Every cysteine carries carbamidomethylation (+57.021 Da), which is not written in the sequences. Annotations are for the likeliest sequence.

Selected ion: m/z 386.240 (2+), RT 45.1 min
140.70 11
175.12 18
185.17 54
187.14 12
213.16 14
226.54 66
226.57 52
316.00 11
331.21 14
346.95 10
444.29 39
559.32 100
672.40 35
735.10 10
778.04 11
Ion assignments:
y1 +R	175.12
y3 +GV	331.21
y4 +L	444.29
y5 +D	559.32
y6 +L	672.40
b2 +VL	213.16
a2	185.17
Proposed peptides:
#1 VLDLGVR - 99%
Modifications: none
Elemental formula: C34H62N10O10
Bond coverage: 5 of 6
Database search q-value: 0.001
Source protein: Uncharacterized protein (SAMN02745226_00826, A0A1M7SEK9)
Position in protein: 127-133
Taxon: Fervidobacterium gondwanense
Neutral mass: 770.465 Da
Order not fixed by the main ion series: G5-V6

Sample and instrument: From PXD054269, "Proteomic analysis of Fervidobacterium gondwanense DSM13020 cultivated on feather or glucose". Sample organism: Fervidobacterium gondwanense DSM 13020. Experimental condition: strain: DSM 13020; genome: CP126501. Proteins were cut into peptides with trypsin. Instrument used: Orbitrap Exploris 480.